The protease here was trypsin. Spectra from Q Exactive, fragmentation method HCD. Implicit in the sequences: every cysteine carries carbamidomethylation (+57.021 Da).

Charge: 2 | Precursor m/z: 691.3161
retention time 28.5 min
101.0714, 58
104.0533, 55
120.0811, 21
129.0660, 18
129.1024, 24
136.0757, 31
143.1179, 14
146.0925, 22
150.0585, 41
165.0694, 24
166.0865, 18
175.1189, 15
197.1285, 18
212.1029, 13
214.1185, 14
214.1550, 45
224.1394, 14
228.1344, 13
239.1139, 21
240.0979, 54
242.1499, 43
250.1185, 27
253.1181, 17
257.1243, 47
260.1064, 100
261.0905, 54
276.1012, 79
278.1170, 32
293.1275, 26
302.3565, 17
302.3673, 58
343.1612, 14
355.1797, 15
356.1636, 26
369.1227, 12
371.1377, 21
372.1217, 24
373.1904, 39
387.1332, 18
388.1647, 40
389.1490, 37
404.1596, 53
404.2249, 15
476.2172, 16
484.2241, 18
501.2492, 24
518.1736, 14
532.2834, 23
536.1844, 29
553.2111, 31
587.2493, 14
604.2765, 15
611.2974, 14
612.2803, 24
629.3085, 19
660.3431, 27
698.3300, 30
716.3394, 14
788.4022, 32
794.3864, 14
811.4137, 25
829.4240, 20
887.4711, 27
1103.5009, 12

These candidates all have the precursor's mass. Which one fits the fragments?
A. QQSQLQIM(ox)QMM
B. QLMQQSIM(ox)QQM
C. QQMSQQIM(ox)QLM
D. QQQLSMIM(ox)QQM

B (QLMQQSIM(ox)QQM). Count of matched b and y ions: 2 for A, 9 for B, 3 for C and 6 for D.

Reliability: 99%
Matched peaks: y1 (150.0585), y2 (278.1170), y4 (553.2111), b2 (242.1499), b3 (373.1904), b4 (501.2492), b5 (629.3085), b6 (716.3394), b7 (829.4240), y2-H2O (260.1064), y2-NH3 (261.0905), y3-H2O (388.1647), y3-NH3 (389.1490), y4-NH3 (536.1844), b2-H2O (224.1394), b3-H2O (355.1797), b3-NH3 (356.1636), b4-NH3 (484.2241), b5-H2O (611.2974), b5-NH3 (612.2803), b6-H2O (698.3300), b7-H2O (811.4137), a1 (101.0714), a2 (214.1550), internal M(ox)QQ (404.1596), internal QSIM(ox) (476.2172), immonium M (104.0533)